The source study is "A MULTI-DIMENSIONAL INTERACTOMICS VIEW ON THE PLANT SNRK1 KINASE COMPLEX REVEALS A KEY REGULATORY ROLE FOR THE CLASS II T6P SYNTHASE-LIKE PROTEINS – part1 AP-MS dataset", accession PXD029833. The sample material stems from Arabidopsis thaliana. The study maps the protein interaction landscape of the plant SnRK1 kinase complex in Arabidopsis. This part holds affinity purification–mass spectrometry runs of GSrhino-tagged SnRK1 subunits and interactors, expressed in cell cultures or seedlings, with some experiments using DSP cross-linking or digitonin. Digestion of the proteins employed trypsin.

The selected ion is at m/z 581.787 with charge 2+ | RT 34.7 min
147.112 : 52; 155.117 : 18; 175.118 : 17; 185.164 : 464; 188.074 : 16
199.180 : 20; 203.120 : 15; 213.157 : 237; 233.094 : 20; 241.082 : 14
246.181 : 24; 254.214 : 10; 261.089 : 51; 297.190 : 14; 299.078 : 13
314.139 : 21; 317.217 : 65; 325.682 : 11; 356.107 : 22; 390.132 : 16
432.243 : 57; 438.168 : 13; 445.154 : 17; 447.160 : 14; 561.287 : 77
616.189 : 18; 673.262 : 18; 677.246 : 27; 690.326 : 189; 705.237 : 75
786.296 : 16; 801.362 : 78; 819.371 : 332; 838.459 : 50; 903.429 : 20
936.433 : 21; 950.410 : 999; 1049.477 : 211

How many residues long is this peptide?
Length: 10 residues.

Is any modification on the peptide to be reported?
None to report.

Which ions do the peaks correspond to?
147.112  y1+
185.164  a2+
213.157  b2+
233.094  int ME-CO
246.181  y2+
261.089  int ME
317.217  y3+
390.132  int MEE
432.243  y4+
445.154  int EEDA
561.287  y5+
690.326  y6+
801.362  y7-H2O+
819.371  y7+
950.410  y8+
1049.477  y9+

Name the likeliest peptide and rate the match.
IVMEEEDAVK [0.99]

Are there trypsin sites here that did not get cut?
None were missed.